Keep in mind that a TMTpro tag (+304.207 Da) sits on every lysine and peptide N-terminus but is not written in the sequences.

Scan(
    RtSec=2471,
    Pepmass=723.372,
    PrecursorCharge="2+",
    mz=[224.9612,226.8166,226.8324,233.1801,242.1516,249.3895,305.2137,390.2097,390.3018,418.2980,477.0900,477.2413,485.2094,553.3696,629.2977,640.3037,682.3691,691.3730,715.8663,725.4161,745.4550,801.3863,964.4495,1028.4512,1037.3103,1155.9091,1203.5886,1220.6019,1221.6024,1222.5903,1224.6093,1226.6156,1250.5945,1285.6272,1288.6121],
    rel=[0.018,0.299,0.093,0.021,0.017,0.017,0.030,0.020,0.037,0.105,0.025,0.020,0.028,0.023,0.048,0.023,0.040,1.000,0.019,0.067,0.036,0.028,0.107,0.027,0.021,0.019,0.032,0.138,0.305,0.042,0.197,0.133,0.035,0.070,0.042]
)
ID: IYGSPM[+15.9949]SSAGR 90%
Modifications: oxidation on M6
Theoretical neutral mass: 1444.7305 Da
Share of listed intensity explained: 46%
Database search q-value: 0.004
Order not shown by the fragments: Y2-S4, P5-M6, S8-R11
Peak annotations: intact tag = 305.2137, y4 = 390.2097, a1 = 390.3018, b1 = 418.2980, y5 = 477.2413, a2 = 553.3696, p-CH4SO(2+) = 691.3730, b4 = 725.4161, y9-CH4SO = 801.3863, y10-CH4SO = 964.4495, y10 = 1028.4512

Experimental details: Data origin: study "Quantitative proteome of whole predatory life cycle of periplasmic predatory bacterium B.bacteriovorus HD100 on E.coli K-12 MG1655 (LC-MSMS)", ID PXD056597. The sample under study is from Bdellovibrio bacteriovorus HD100. Conditions of this sample: strain: HD100 and K-12 MG1655; material: cell pellet; genotype: wild type; medium: Ca/HEPES buffer. Proteolysis was carried out with trypsin. The mass spectrometer used for acquisition was Orbitrap Fusion Lumos.